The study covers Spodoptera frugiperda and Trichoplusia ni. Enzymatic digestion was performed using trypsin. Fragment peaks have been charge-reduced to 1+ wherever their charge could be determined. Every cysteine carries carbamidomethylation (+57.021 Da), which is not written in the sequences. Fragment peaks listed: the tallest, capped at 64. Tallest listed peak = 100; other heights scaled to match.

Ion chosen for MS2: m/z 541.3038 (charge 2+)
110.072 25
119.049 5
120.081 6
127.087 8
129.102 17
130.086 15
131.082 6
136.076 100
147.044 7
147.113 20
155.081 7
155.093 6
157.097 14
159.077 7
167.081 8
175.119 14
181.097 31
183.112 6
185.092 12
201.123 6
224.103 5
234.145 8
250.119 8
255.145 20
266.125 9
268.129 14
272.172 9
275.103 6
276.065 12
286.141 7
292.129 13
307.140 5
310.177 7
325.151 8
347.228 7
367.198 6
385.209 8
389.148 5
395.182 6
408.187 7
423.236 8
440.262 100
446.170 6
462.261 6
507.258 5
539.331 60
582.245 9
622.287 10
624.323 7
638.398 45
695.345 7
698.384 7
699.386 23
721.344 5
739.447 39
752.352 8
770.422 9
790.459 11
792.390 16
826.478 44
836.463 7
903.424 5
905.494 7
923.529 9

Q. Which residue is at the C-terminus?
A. The residue is arginine (R).

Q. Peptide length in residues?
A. It contains 11 residues.

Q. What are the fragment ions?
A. y4 440.262, y5 539.331, y6 638.398, y8 826.478, y7 739.447, y2-17 255.145, int(PST-18) 268.129, y1 175.119, int(PS-28) 157.097, int(PS) 185.092, y2 272.172, y9 923.529, int(PSTV) 385.209, int(PS-18) 167.081, y4-17 423.236, b4-18 325.151, int(GP-28) 127.087, b2 159.077, int(GP) 155.081, int(PST) 286.141, int(TV-18) 183.112, int(TV) 201.123, a2 131.082

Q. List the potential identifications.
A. TGPSTVVPAPR
Confidence: 99%

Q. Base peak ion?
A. The signal at m/z 440.262 corresponds to y4, namely the last 4 residues (PAPR), charge 1+.

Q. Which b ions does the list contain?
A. b2.